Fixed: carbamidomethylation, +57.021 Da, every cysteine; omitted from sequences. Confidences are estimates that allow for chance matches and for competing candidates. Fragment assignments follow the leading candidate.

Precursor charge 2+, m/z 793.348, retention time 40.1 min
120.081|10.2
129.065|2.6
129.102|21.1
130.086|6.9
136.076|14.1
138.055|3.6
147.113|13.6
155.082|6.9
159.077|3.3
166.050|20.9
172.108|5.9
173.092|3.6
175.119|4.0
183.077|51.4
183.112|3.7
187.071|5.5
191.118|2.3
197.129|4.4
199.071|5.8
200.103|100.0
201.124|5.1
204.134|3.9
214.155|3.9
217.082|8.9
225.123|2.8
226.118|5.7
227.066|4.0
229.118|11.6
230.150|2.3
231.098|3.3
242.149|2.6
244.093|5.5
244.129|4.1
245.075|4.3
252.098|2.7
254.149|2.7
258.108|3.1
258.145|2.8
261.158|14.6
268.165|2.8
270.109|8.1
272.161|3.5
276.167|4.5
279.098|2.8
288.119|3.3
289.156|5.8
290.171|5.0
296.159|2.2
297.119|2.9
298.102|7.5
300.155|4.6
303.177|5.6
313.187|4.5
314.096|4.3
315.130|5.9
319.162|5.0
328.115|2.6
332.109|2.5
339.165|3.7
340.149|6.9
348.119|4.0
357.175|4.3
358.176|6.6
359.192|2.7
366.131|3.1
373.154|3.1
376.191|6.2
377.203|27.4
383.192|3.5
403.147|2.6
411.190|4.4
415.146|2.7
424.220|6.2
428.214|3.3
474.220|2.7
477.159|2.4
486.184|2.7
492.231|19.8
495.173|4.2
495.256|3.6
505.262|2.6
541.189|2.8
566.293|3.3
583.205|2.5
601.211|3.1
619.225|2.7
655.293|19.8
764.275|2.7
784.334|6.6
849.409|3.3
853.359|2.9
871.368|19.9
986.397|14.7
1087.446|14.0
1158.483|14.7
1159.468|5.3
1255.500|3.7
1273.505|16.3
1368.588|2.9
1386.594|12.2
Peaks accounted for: 147.113 (y1+) | 290.171 (y2+) | 377.203 (y3+) | 492.231 (y4+) | 655.293 (y5+) | 784.334 (y6+) | 871.368 (y7+) | 986.397 (y8+) | 1087.446 (y9+) | 1158.483 (y10+) | 1273.505 (y11+) | 1386.594 (y12+) | 200.103 (b2+) | 313.187 (b3+) | 428.214 (b4+) | 129.102 (y1-H2O+) | 130.086 (y1-NH3+) | 272.161 (y2-H2O+) | 359.192 (y3-H2O+) | 474.220 (y4-H2O+) | 853.359 (y7-H2O+) | 1255.500 (y11-H2O+) | 1368.588 (y12-H2O+) | 183.077 (b2-NH3+) | 296.159 (b3-NH3+) | 411.190 (b4-NH3+) | 172.108 (a2+) | 155.082 (internal-AT-H2O) | 159.077 (internal-DA-CO) | 173.092 (internal-AT) | 187.071 (internal-DA) | 199.071 (internal-TD-H2O) | 201.124 (internal-LD-CO) | 214.155 (internal-QL-CO) | 217.082 (internal-TD) | 229.118 (internal-LD) | 231.098 (internal-SE[+14.0157]) | 242.149 (internal-QL) | 270.109 (internal-DAT-H2O) | 279.098 (internal-YD) | 288.119 (internal-DAT) | 300.155 (internal-LDA) | 314.096 (internal-DSE-H2O) | 332.109 (internal-DSE) | 348.119 (internal-YDS-H2O) | 357.175 (internal-QLD) | 366.131 (internal-YDS) | 403.147 (internal-DATD) | 495.173 (internal-DSEY) | 136.076 (Imm-Y)
Candidate: AQLDATDSEYDSE[+14.0157]K, probability 90%
Modified residues: methylation on E13
Chemical formula: C65H100N16O30
Calculated monoisotopic mass: 1584.6791 Da
Bond coverage: 12 of 13
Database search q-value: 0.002
Taxon: Treponema denticola
Neutral mass: 1584.681 Da

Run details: organism=Treponema denticola ATCC 35405. Label-free proteomics of Treponema denticola outer membrane vesicles and cellular fractions to localise outer membrane proteins and lipoproteins. Whole cell samples are compared with other fractions across replicates. Experimental condition: strain: ATCC 35405. Peptides were produced with trypsin as the protease. Run on Q Exactive.